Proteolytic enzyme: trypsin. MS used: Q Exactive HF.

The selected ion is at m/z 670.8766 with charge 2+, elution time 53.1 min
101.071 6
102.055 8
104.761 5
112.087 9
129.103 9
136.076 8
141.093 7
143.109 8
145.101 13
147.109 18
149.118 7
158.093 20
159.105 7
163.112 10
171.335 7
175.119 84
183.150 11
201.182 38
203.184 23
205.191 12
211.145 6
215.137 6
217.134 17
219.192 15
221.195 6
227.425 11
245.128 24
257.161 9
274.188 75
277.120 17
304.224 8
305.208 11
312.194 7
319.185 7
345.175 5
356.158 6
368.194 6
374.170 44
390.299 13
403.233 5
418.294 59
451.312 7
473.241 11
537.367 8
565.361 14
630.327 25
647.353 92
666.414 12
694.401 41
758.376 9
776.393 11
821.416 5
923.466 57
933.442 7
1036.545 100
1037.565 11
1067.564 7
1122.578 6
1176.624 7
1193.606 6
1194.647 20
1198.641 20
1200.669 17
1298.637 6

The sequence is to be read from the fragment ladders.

The precursor has m/z 670.8766 and charge 2+, which gives a neutral mass of 1339.739 Da.

The y series is read from the C-terminus and starts from water plus a proton (19.018):
y1 175.119: +156.101 = R
y2 274.188: +99.069 = V
y3 403.233: +129.045 = E
y5 647.353: +244.120 = a gap consistent with F + P, or L/I + M
y6 776.393: +129.040 = E
y7 923.466: +147.073 = F
Between the last y ion and the whole peptide (MH+): 417.28 = L/I with the terminal +304.21

b series, N-terminal end first, starting from the mass of a proton (1.007):
b1 418.294: +417.287 = L/I with the terminal +304.21
b2 565.361: +147.067 = F
b3 694.401: +129.040 = E
b? 1067.564: +373.163 = unidentified residues
Interval from the last b ion to the full peptide (MH+ less H2O): 255.17 = a gap consistent with R + V

So far the sequence reads [+304.2054]-LFE[244.120 Da]EVR, with masses in place of the unread parts. L stands for leucine or isoleucine, which have the same mass.

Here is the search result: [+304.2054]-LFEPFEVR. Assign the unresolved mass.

244.120 = PF (calculated 244.121)
Calculated mass 1339.744 Da; observed 1339.739 Da.

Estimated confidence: 0.99
Peak annotations:
102.055,E immonium
112.087,R-NH3 immonium
158.093,y1-NH3
175.119,y1
217.134,int PF-CO
245.128,int PF
257.161,y2-NH3
274.188,y2
277.120,int FE
356.158,int FEP-H2O
374.170,int FEP
390.299,a1
403.233,y3
418.294,b1
473.241,int PFEV
537.367,a2
565.361,b2
630.327,y5-NH3
647.353,y5
666.414,a3
694.401,b3
758.376,y6-H2O
776.393,y6
923.466,y7
1067.564,b6